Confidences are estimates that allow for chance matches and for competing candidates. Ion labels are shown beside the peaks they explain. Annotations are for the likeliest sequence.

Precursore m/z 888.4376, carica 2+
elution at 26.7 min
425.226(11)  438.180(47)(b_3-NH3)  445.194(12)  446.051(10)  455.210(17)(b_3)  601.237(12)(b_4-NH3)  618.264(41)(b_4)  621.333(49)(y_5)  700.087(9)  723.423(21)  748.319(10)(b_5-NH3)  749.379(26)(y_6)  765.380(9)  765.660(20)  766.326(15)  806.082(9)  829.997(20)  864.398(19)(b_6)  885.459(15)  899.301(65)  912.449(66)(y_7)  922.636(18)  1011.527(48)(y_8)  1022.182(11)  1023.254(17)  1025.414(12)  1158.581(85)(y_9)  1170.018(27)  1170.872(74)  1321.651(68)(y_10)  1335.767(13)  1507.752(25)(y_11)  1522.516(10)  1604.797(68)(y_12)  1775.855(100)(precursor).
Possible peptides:
  [Carbamidomethyl]-NPWYFVYQPVSYR: medium
Neutral mass: 1774.861 Da

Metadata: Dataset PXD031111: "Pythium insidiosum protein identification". Sampled organism(s): Pythium sp. PV So7. The sample: strain: Pi-S; material: cell-free culture filtrate; medium: Sabouraud dextrose broth; time: 7 days; treatment: 37 °C (body temperature). The digestion used trypsin. Instrument for these spectra: Bruker Daltonics micrOTOF series.